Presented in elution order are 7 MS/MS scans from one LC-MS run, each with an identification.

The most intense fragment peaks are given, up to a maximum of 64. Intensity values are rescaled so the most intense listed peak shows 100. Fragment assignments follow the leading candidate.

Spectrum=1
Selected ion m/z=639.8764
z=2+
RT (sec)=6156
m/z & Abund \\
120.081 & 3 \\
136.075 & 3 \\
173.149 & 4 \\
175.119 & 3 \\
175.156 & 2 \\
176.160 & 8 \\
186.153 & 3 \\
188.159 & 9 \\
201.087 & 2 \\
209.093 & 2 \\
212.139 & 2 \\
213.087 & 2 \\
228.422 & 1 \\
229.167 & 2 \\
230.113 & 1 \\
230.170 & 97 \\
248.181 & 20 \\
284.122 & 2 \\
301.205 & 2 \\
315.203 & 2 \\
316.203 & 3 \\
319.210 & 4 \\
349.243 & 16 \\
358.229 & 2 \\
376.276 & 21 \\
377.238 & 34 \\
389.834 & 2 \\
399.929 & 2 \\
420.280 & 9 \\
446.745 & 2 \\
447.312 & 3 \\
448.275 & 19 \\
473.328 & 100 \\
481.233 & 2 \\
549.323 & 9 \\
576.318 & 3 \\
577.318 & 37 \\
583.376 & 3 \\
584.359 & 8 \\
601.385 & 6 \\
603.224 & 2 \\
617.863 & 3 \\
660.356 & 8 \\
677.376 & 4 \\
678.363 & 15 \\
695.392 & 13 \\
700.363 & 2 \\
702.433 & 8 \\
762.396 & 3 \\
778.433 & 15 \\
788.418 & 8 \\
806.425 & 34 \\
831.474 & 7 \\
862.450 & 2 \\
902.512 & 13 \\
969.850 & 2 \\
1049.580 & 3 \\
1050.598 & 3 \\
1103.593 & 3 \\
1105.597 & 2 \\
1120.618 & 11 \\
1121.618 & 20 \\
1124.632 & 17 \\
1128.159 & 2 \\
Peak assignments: y(1) +K[TMT6plex] (376.28), y(2) +P (473.33), y(3) +Q (601.39), y(4) +T (702.43), y(5) +E (831.47), y(6) +A (902.51), b(1) +[TMT6plex]-F (377.24), b(2) +A (448.28), b(3) +E (577.32), b(4) +T (678.36), b(5) +Q (806.43), y(3)-H2O (583.38), y(3)-NH3 (584.36), b(4)-H2O (660.36), b(5)-H2O (788.42), a(1) (349.24), a(2) (420.28), a(3) (549.32), a(5) (778.43), AE internal (201.09), TQ internal (230.11), immonium F (120.08), tag ion (230.17)
Candidates, best first:
#1 [TMT6plex]-FAETQPK[TMT6plex] 0.99
Error: -0.2 ppm

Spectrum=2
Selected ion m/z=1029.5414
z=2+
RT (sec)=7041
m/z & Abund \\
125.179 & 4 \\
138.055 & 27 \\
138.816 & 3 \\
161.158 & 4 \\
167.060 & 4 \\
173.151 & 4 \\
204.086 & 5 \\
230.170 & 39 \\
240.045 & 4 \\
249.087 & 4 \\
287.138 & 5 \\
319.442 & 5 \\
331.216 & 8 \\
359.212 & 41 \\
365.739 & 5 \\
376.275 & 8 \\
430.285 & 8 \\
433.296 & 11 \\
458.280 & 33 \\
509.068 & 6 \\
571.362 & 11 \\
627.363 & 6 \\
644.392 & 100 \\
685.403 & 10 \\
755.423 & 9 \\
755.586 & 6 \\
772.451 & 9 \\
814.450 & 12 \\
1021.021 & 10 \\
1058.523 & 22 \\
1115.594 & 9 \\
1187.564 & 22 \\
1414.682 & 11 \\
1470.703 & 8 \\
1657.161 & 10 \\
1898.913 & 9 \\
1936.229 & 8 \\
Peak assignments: y(1) +K[TMT6plex] (376.28), y(2) +G (433.30), y(4) +PN (644.39), y(5) +Q (772.45), y(8) +DEV (1115.59), b(1) +[TMT6plex]-E (359.21), b(2) +V (458.28), b(3) +L (571.36), b(4) +N (685.40), b(5) +E (814.45), b(7) +ED (1058.52), b(8) +E (1187.56), b(10) +VQ (1414.68), y(4)-NH3 (627.36), y(5)-NH3 (755.42), y(11)-NH3 (1470.70), a(1) (331.22), a(2) (430.29), parent-NH3++ (1021.02), tag ion (230.17)
Candidates, best first:
#1 [TMT6plex]-EVLNEEDEVQPNGK[TMT6plex] 0.99
Error: -0.0 ppm

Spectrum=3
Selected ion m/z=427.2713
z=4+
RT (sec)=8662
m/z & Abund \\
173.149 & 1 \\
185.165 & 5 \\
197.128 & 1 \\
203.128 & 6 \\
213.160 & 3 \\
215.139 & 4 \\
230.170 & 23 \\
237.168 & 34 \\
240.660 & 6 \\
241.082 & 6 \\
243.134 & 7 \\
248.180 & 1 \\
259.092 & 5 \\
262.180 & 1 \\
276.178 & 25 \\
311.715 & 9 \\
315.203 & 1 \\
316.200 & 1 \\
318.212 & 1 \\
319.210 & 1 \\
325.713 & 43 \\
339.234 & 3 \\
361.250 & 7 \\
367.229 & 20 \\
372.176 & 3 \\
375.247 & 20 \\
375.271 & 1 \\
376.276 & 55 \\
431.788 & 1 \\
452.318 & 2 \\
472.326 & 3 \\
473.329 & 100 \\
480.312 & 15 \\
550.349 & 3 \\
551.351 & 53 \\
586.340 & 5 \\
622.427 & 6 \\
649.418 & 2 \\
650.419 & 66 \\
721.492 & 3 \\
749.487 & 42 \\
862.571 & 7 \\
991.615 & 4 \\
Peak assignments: y(1) +K[TMT6plex] (376.28), y(2) +P (473.33), y(2)++ (237.17), b(1) +[TMT6plex]-H (367.23), b(2) +I (480.31), b(2)++ (240.66), b(3) +A (551.35), b(3)++ (276.18), b(4) +V (650.42), b(4)++ (325.71), b(5) +V (749.49), b(5)++ (375.25), b(6) +L (862.57), b(6)++ (431.79), b(7) +E (991.62), a(1) (339.23), a(2) (452.32), a(4) (622.43), a(5) (721.49), VL-CO internal (185.17), VL internal (213.16), LE-CO internal (215.14), EE-H2O internal (241.08), LE internal (243.13), EE internal (259.09), LEE internal (372.18), tag ion (230.17)
Candidates, best first:
#1 [TMT6plex]-HIAVVLEEIPK[TMT6plex] 0.99
Error: +1.0 ppm

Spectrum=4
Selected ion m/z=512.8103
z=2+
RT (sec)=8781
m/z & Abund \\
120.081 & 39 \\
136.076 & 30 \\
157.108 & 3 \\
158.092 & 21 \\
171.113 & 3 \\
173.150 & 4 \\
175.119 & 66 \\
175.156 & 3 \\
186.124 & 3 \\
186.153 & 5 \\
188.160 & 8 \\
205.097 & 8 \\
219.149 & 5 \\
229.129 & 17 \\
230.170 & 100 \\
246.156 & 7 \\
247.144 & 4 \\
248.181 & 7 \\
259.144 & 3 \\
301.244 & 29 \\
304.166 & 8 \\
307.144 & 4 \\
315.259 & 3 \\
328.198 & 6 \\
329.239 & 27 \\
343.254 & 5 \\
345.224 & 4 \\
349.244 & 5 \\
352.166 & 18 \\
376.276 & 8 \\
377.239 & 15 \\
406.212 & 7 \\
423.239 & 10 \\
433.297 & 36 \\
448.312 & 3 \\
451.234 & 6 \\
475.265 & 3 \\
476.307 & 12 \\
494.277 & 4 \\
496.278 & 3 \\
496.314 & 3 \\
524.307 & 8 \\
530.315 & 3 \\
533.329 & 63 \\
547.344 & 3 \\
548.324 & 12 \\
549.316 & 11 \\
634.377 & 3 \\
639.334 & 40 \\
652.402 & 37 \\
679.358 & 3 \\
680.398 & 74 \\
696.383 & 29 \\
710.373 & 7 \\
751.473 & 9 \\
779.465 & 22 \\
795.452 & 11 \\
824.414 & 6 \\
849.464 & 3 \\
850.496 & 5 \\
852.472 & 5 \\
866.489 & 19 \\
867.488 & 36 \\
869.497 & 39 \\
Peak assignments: y(1) +R (175.12), y(2) +A (246.16), y(3) +V (345.22), y(5) +GF (549.32), y(6) +F (696.38), b(1) +[TMT6plex]-V (329.24), b(2) +F (476.31), b(3) +G (533.33), b(4) +F (680.40), b(5) +V (779.47), b(6) +A (850.50), y(1)-H2O (157.11), y(1)-NH3 (158.09), y(2)-NH3 (229.13), y(3)-NH3 (328.20), y(4)-NH3 (475.27), y(6)-NH3 (679.36), a(1) (301.24), a(2) (448.31), a(4) (652.40), a(5) (751.47), VA internal (171.11), FG internal (205.10), FV-CO internal (219.15), FV internal (247.14), GFV internal (304.17), FGF internal (352.17), FGFV internal (451.23), immonium F (120.08), tag ion (230.17)
Candidates, best first:
#1 [TMT6plex]-VFGFVAR 0.99
Error: -0.8 ppm

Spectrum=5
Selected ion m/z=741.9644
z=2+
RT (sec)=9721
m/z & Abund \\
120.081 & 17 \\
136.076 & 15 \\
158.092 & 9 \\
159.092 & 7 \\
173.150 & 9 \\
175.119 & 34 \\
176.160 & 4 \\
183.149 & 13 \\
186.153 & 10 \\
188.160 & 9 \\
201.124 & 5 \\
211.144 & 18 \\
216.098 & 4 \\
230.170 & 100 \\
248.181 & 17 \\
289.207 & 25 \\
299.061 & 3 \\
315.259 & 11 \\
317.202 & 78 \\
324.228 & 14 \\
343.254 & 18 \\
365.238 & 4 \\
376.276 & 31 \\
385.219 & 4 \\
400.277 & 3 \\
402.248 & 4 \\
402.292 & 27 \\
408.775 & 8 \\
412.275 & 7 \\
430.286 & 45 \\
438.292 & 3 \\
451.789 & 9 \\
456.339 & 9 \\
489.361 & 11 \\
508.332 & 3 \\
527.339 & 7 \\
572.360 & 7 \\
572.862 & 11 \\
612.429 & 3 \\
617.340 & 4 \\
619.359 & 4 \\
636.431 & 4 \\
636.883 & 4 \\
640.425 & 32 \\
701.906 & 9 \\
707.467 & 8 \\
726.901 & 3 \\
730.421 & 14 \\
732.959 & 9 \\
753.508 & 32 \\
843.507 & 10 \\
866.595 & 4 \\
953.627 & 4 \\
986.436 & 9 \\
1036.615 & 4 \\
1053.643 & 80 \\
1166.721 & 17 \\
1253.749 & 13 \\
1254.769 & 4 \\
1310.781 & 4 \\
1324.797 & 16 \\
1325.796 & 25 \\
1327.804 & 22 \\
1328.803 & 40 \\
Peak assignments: y(1) +R (175.12), y(4) +AGV (402.25), y(6) +SQ (617.34), y(7) +L (730.42), y(8) +L (843.51), y(10) +PL (1053.64), y(11) +L (1166.72), b(1) +[TMT6plex]-S (317.20), b(2) +L (430.29), b(3) +P (527.34), b(4) +L (640.43), b(5) +L (753.51), b(6) +L (866.60), b(7) +S (953.63), y(1)-NH3 (158.09), y(4)-NH3 (385.22), y(10)-NH3 (1036.62), b(2)-H2O (412.28), a(1) (289.21), a(2) (402.29), a(4) (612.43), parent-H2O++ (732.96), LP-CO internal (183.15), LS internal (201.12), LP internal (211.14), SQ internal (216.10), LPL internal (324.23), tag ion (230.17)
Candidates, best first:
#1 [TMT6plex]-SLPLLLSQAGVR 0.99
Error: +0.7 ppm

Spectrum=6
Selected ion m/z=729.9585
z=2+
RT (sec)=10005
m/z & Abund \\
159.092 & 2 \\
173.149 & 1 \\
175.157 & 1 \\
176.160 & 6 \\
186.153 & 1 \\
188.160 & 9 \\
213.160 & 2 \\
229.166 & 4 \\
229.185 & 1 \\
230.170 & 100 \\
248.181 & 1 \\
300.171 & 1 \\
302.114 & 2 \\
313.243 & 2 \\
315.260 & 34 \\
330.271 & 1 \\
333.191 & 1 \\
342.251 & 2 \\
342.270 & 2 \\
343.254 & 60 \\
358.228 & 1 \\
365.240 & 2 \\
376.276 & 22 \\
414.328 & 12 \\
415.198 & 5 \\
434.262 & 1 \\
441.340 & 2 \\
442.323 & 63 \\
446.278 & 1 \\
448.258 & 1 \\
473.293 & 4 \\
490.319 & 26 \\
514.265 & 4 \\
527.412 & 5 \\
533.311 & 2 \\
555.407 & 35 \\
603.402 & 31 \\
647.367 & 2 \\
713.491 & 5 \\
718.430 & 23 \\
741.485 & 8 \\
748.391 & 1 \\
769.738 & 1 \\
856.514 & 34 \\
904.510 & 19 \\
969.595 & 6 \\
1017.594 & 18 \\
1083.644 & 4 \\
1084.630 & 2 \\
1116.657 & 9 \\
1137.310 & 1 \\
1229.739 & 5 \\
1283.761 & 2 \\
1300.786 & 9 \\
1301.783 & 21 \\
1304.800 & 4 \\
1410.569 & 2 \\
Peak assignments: y(1) +K[TMT6plex] (376.28), y(2) +N (490.32), y(3) +I (603.40), y(4) +D (718.43), y(5) +W (904.51), y(6) +L (1017.59), y(7) +V (1116.66), b(1) +[TMT6plex]-L (343.25), b(2) +V (442.32), b(3) +L (555.41), b(4) +W (741.49), b(5) +D (856.51), b(6) +I (969.60), b(7) +N (1083.64), y(2)-NH3 (473.29), a(1) (315.26), a(2) (414.33), a(3) (527.41), a(4) (713.49), VL internal (213.16), LW internal (300.17), WD internal (302.11), LWD internal (415.20), VLWD internal (514.27), immonium W (159.09), tag ion (230.17)
Candidates, best first:
#1 [TMT6plex]-LVLWDINK[TMT6plex] 0.99
Error: +0.9 ppm

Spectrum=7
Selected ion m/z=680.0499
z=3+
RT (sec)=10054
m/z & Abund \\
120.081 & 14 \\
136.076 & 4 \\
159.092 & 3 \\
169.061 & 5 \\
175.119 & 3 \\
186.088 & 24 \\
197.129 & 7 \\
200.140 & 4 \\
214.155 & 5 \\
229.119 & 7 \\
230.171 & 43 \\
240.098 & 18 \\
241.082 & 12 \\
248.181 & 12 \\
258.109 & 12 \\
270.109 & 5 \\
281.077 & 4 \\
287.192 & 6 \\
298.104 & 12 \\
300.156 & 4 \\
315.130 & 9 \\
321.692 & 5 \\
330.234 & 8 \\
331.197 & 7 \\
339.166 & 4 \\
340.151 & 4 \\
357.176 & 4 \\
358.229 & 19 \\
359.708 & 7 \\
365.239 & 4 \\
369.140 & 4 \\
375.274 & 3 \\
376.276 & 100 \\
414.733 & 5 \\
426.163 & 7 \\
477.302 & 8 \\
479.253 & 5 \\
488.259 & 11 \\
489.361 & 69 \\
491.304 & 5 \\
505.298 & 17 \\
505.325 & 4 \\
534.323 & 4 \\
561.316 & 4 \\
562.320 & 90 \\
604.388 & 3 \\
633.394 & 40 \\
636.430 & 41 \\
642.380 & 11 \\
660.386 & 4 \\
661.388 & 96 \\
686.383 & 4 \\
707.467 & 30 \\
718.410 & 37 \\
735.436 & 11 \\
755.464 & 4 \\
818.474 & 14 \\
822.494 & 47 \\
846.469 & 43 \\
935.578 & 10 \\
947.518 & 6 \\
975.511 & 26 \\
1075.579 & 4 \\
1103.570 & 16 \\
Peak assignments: y(1) +K[TMT6plex] (376.28), y(2) +L (489.36), y(3) +F (636.43), y(4) +A (707.47), y(5) +D (822.49), y(6) +I (935.58), b(1) +[TMT6plex]-G (287.19), b(2) +A (358.23), b(3) +F (505.30), b(4) +G (562.32), b(5) +V (661.39), b(6) +G (718.41), b(7) +Q (846.47), b(8) +E (975.51), b(9) +Q (1103.57), a(2) (330.23), a(3) (477.30), a(4) (534.32), a(5) (633.39), a(7) (818.47), a(8) (947.52), a(9) (1075.58), GQ internal (186.09), ID internal (229.12), QE-H2O internal (240.10), QE internal (258.11), IDA internal (300.16), GQE internal (315.13), QID internal (357.18), immonium F (120.08), tag ion (230.17)
Candidates, best first:
#1 [TMT6plex]-GAFGVGQEQIDAFLK[TMT6plex] 0.99
Error: -1.1 ppm

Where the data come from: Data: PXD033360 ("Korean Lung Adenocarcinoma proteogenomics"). Sample: Homo sapiens. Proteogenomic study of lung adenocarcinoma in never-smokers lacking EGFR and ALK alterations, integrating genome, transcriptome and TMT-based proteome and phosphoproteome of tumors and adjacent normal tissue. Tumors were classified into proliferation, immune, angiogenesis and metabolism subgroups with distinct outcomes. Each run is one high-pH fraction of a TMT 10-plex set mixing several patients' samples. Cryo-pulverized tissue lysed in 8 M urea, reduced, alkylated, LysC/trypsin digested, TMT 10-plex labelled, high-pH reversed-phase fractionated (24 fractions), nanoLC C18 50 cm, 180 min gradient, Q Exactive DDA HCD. Recorded for this sample: material: lung tissue; clinical group: never-smoker lung adenocarcinoma without EGFR or ALK alteration; extract: tryptic peptides, high-pH reversed-phase fraction, global proteome; fraction: 4. For digestion, trypsin was used. Fragment spectra were generated by HCD and measured on Q Exactive.